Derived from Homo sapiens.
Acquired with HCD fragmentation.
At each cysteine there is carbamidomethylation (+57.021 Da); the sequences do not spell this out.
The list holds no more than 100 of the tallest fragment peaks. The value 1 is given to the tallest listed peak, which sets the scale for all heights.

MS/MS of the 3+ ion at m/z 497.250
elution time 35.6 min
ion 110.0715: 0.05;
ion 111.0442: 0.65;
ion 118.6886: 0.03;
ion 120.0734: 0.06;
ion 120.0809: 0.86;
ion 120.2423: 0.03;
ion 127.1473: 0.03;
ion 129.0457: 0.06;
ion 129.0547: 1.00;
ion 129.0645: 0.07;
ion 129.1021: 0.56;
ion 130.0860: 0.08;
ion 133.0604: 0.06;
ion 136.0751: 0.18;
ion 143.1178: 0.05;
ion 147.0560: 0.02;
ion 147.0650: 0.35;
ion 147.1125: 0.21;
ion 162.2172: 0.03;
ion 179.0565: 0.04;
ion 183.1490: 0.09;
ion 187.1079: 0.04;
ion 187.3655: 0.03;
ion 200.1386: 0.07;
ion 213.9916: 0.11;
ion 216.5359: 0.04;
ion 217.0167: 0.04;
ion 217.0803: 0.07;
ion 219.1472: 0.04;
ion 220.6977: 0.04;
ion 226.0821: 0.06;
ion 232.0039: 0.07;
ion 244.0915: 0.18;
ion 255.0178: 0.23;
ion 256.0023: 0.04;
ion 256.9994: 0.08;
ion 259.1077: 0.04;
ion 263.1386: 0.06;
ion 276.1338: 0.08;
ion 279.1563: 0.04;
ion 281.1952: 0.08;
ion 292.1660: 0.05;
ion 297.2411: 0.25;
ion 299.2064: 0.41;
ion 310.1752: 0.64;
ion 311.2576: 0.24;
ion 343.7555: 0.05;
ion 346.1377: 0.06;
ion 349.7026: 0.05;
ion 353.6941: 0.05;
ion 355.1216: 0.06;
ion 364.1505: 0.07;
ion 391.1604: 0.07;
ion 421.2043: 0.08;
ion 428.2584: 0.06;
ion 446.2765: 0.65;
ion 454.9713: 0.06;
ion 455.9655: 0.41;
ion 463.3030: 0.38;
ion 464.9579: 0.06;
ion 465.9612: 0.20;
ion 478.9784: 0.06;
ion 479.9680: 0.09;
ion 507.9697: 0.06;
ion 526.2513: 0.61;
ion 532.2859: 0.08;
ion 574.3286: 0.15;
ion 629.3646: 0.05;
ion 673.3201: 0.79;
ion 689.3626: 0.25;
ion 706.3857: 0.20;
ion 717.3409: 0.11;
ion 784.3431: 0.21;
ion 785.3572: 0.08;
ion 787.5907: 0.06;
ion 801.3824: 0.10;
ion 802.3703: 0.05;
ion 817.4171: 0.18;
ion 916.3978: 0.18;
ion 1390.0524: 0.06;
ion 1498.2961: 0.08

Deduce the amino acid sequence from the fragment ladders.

The precursor at m/z 497.250, charge 3+, has a neutral mass of 1488.728 Da.

With water plus a proton (19.018) as the starting point, the y ladder from the C-terminus reads:
y1 147.1125: +128.0947 = K
y2 310.1752: +163.0627 = Y
y4 526.2513: +216.0761 = possibly D + T, or E + S
y5 673.3201: +147.0688 = F
y6 801.3824: +128.0623 = Q
y7 916.3978: +115.0154 = D
Whole peptide (MH+) minus the last y ion: 573.34 = an open gap

b ladder (N-terminus first), start = proton (1.007):
b2 200.1386: +199.1313 = possibly A + K
b3 299.2064: +99.0678 = V
b4 446.2765: +147.0701 = F
b5 574.3286: +128.0521 = Q
b6 689.3626: +115.0340 = D
b7 817.4171: +128.0545 = Q

Reading, N- to C-terminus: {199.1313}VFQDQF{216.0761}YK (unresolved stretches are given as masses).

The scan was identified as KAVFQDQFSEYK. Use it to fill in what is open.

199.1313: KA, 199.132 by calculation
216.0761: SE, 216.075 by calculation
The whole peptide comes to 1488.725 Da, against 1488.728 measured.

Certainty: near certain, 99%
Fragment annotation: {"y1": 147.1125, "y2": 310.1752, "y4": 526.2513, "y5": 673.3201, "y6": 801.3824, "y7": 916.3978, "b2": 200.1386, "b3": 299.2064, "b4": 446.2765, "b5": 574.3286, "b6": 689.3626, "b7": 817.4171, "y1-H2O": 129.1021, "y1-NH3": 130.0860, "y2-H2O": 292.1660, "y3-H2O": 421.2043, "y6-NH3": 784.3431, "b3-H2O": 281.1952, "b4-H2O": 428.2584, "b5-NH3 2+": 279.1563, "int. SE": 217.0803, "int. QD": 244.0915, "int. FQ": 276.1338, "int. FSE-H2O": 346.1377, "int. FSE": 364.1505, "int. FQD": 391.1604, "imm(F)": 120.0809, "imm(Y)": 136.0751}